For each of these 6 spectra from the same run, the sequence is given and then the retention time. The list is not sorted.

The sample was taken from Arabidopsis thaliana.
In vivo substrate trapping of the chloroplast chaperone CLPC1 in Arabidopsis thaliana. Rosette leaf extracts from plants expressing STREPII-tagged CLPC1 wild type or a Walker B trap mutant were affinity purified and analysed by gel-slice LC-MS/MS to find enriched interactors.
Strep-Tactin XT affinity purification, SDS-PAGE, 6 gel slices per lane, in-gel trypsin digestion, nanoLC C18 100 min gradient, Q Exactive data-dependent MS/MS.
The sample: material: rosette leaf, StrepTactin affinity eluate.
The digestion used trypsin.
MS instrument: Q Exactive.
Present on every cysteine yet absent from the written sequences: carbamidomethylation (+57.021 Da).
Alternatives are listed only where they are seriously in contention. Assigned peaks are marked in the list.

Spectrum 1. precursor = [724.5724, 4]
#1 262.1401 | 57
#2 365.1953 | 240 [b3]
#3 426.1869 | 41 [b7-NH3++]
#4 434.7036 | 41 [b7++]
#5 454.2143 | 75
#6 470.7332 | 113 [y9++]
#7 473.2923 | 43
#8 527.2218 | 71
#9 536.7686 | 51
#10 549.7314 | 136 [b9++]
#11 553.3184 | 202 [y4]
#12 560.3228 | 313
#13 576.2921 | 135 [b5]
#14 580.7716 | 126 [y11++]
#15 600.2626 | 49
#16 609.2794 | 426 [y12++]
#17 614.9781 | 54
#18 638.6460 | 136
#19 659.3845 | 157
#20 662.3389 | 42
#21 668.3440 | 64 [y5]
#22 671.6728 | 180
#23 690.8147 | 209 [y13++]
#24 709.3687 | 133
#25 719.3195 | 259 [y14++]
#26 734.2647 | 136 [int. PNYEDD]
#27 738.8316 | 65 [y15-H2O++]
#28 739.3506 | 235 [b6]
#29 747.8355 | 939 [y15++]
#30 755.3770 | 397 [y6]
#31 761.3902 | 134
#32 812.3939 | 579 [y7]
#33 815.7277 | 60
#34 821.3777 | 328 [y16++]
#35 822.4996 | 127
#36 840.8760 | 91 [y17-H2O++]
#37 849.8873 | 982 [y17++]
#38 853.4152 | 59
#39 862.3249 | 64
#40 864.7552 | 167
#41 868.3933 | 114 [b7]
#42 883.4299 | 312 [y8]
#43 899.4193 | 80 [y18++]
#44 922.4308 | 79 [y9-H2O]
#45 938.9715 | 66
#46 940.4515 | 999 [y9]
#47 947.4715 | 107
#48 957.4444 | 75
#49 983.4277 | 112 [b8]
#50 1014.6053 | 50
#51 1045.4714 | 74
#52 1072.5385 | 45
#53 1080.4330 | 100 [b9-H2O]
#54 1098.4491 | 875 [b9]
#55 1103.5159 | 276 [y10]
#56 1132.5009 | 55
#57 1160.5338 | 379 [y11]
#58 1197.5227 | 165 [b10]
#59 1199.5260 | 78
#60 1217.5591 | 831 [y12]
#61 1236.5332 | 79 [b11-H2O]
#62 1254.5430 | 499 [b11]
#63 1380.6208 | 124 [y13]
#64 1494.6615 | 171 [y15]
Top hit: VHQPNYEDDVGFGGYGGYGAGSDYKSR - 0.99
RT (min): 27.2

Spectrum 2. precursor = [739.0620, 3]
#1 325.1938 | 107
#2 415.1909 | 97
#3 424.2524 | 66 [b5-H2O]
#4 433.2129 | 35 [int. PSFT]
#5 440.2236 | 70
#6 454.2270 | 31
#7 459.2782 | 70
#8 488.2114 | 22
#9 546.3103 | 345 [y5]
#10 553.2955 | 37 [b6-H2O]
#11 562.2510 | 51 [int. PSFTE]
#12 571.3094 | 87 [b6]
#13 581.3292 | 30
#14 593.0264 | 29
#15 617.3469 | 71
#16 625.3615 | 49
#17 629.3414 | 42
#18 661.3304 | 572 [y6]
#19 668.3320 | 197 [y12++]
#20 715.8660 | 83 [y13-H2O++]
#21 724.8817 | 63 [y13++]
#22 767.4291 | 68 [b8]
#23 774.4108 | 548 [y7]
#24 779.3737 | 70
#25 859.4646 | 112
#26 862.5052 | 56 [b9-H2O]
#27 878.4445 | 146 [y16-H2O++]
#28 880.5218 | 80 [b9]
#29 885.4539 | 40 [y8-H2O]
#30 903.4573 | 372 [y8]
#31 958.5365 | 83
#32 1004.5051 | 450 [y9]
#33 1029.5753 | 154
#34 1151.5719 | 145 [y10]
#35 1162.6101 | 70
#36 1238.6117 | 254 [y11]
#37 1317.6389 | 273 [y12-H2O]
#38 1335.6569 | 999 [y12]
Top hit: AALSVEPVLPSFTEIDSGNLR - 0.99
RT (min): 41.6

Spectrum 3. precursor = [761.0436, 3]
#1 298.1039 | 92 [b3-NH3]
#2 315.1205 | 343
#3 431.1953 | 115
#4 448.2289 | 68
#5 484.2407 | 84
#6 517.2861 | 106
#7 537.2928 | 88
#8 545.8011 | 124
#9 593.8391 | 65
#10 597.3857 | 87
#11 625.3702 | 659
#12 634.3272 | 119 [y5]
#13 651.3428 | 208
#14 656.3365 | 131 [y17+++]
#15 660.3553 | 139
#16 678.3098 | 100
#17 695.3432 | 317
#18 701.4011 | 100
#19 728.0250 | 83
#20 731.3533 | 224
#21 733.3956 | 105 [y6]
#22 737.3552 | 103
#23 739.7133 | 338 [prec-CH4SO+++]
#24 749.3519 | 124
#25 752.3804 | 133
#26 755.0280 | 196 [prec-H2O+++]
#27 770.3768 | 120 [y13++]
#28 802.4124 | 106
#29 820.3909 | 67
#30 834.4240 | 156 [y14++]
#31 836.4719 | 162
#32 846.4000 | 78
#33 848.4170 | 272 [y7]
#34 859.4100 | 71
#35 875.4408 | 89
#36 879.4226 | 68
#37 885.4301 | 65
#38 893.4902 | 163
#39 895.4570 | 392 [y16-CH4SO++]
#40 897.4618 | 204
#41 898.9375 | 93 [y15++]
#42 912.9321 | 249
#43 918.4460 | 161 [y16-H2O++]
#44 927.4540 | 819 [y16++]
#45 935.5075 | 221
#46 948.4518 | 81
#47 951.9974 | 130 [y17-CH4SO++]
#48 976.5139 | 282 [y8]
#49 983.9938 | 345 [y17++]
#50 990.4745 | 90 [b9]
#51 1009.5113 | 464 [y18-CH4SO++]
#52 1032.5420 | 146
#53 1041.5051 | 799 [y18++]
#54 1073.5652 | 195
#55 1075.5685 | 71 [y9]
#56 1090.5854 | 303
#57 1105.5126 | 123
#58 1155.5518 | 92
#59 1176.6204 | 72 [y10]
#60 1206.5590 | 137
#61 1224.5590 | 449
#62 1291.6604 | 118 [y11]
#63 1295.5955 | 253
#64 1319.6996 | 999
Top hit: AQDIGEKTM[+15.9949]DTVKDVWETAK - 0.99
RT (min): 29.6

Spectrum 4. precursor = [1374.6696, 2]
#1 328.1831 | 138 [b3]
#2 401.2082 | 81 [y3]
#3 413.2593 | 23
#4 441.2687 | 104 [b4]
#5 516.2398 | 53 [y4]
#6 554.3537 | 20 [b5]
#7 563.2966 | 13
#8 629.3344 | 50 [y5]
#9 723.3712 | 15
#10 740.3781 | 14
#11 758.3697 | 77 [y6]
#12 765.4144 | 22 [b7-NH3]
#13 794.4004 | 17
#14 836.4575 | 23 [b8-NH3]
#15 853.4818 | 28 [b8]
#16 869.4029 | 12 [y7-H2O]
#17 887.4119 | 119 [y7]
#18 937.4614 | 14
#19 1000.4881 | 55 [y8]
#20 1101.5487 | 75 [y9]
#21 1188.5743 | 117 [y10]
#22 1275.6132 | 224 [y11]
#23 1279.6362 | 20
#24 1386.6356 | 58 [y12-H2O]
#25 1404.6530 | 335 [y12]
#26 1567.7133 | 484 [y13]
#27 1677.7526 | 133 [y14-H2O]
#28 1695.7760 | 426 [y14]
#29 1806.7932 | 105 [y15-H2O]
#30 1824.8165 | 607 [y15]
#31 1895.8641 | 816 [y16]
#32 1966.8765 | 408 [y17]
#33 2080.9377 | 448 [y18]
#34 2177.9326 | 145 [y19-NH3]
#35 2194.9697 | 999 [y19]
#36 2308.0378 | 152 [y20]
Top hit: IDVLINNAAEQYESSTIEEIDEPR - 0.99
RT (min): 40.8

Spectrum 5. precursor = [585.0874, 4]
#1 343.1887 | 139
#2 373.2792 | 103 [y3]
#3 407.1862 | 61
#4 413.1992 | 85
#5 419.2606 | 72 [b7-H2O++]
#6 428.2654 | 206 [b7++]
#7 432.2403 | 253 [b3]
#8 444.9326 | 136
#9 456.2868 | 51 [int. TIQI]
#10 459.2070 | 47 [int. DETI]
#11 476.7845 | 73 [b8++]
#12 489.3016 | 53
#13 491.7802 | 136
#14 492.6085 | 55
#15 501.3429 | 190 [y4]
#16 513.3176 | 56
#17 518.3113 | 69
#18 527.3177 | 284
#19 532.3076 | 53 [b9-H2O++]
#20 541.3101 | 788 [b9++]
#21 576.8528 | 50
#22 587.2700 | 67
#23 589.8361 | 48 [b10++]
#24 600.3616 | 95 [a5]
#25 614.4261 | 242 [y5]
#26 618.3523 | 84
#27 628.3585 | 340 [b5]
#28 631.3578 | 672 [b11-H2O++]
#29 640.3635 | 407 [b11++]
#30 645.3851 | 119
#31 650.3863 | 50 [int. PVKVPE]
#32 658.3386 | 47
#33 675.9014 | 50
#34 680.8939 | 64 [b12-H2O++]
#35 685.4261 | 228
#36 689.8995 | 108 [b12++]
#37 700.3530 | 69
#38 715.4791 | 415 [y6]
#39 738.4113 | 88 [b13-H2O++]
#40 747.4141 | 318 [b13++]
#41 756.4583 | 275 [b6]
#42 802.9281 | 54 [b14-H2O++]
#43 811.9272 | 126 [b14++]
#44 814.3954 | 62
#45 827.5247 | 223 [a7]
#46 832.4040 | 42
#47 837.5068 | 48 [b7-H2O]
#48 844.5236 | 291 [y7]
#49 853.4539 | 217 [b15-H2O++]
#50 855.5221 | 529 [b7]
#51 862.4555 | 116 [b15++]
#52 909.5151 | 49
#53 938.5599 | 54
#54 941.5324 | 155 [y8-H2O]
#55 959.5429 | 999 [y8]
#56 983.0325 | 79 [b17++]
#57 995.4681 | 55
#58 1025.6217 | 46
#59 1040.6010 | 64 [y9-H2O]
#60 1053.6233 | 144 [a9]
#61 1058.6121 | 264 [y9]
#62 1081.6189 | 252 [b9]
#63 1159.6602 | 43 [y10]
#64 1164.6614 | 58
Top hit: RFQPVKVPEPTVDETIQILK - 0.99
RT (min): 33.3

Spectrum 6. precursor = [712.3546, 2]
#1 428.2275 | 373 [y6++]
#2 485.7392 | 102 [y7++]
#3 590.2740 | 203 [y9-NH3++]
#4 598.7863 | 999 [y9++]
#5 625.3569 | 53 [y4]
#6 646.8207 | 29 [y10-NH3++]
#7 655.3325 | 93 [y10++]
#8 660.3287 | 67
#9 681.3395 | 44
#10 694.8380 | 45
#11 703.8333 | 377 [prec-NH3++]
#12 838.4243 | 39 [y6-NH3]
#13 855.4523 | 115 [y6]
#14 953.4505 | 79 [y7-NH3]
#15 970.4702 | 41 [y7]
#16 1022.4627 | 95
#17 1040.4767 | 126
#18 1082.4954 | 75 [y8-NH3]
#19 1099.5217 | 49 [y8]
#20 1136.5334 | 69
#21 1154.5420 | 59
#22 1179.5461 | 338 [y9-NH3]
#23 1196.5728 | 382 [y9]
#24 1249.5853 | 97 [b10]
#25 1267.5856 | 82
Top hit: NLPEDTEFFRR - 0.99
RT (min): 27.4